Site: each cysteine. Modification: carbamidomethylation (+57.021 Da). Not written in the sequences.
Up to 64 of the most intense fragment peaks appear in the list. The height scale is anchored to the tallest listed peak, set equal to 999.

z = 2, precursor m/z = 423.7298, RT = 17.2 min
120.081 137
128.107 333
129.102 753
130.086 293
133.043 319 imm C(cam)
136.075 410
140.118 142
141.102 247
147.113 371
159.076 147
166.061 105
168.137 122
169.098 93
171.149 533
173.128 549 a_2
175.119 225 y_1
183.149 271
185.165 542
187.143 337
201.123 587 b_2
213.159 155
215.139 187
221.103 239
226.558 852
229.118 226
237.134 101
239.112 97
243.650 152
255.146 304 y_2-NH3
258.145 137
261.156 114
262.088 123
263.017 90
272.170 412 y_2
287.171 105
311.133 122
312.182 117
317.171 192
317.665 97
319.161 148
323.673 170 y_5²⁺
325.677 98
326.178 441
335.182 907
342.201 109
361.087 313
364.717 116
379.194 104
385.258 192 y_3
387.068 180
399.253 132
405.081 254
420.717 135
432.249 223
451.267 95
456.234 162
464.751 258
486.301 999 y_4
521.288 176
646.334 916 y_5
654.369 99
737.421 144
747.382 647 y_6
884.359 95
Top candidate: VTCTLPR, probability 0.99
Modified residues: only the fixed ones | Theoretical neutral mass: 845.4429 Da | Error: +2.5 ppm | Share of listed intensity explained: 30% | Cleavages seen: 6 of 6 | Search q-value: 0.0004 | Neutral mass: 845.445 Da

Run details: Sample origin: Arabidopsis thaliana. The study asks how root TGA1 and TGA4 transcription factors integrate shoot-derived nitrogen deficiency signals (CEPD1, CEPD2, CEPDL2) and sufficiency signals (GrxS1-S8) to regulate high-affinity nitrate uptake in Arabidopsis. Proteins were digested with trypsin. Measured on Orbitrap Exploris 480 (HCD).